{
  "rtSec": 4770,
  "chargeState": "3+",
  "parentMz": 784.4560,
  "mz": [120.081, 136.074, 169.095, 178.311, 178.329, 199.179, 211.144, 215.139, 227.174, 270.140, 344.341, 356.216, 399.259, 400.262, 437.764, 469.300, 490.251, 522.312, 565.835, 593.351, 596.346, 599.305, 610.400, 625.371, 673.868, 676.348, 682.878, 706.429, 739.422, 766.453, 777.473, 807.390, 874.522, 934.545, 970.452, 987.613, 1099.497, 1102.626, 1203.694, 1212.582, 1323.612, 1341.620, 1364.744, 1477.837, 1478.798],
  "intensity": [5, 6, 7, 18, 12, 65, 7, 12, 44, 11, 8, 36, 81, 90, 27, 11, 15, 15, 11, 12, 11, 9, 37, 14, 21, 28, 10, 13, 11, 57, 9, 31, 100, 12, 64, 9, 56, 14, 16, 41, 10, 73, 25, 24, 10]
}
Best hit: RAPLSIQPATLTDLPALAPIHR
Match probability: 0.90
Mods: none | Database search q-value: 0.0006 | From protein: Acyl-CoA N-acyltransferase (FGENESH: predicted gene_3.32, A0A0K3CAZ7) | Species: Rhodotorula toruloides | Precursor neutral mass: 2350.346 Da
Fragment matches:
y8: 874.522
b7: 766.453
y8++: 437.764
b13: 1364.744
b14: 1477.837
b13-H2O++: 673.868
y11: 1203.694
y4: 522.312
b12++: 625.371
y10: 1102.626
y6: 706.429
y5: 593.351
b9: 934.545
b14++: 739.422
b11-H2O++: 565.835
b13++: 682.878
y9: 987.613
y7: 777.473
internal PATLTD: 599.305
Further peaks fit a co-eluting peptide: LIELEYMSVDDLK (2+), giving b2 227.174, b3 356.216, b4 469.300, y4 490.251, y6 676.348, y7 807.390, y8 970.452, y9 1099.497, y10 1212.582, y11 1341.620

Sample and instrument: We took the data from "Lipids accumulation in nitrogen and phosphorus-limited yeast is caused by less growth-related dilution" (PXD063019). The study's record names Yarrowia lipolytica and Rhodotorula toruloides. The sample: strain: IFO0880; material: cells; method: label-free data-dependent acquisition, Orbitrap Fusion Lumos. Enzyme: trypsin. The fragments were produced by HCD.